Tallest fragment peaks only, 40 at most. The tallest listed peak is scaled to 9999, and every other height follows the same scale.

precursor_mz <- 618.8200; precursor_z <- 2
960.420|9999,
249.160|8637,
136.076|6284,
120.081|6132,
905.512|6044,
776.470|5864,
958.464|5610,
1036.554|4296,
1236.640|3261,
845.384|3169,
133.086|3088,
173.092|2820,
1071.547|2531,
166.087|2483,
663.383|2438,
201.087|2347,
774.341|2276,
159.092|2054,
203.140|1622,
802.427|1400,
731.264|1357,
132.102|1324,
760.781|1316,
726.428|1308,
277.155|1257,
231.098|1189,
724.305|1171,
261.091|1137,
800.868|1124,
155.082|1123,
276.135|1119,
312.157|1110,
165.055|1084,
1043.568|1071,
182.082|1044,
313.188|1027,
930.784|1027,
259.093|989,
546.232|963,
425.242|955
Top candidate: AEMEIDRILF
Probability correct: 99%
Competing matches: none
Chemical formula: C55H89N13O17S; Theoretical neutral mass: 1235.6220 Da; Mass error: +2.8 ppm; Matched intensity: 43%; Backbone bonds with an ion: 7 of 9; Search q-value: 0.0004
Fragment matches:
960.420|9999 ?,
249.160|8637 ?,
136.076|6284 ?,
120.081|6132 Imm-F,
905.512|6044 y7,
776.470|5864 y6,
958.464|5610 b8,
1036.554|4296 y8,
1236.640|3261 ?,
845.384|3169 b7,
133.086|3088 ?,
173.092|2820 a2,
1071.547|2531 b9,
166.087|2483 y1,
663.383|2438 y5,
201.087|2347 b2,
774.341|2276 ?,
159.092|2054 ?,
203.140|1622 ?,
802.427|1400 ?,
731.264|1357 ?,
132.102|1324 ?,
760.781|1316 ?,
726.428|1308 ?,
277.155|1257 ?,
231.098|1189 ?,
724.305|1171 ?,
261.091|1137 internal-EM,
800.868|1124 ?,
155.082|1123 ?,
276.135|1119 ?,
312.157|1110 ?,
165.055|1084 ?,
1043.568|1071 ?,
182.082|1044 ?,
313.188|1027 ?,
930.784|1027 ?,
259.093|989 ?,
546.232|963 ?,
425.242|955 ?

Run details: Organism of origin: Homo sapiens. Sample conditions: material: primary tumor tissue (colon); clinical group: colorectal signet ring cell carcinoma; extract: HLA class I peptides (W6/32 immunoprecipitation). The peptides were measured without protease digestion. These spectra were measured on Orbitrap Ascend.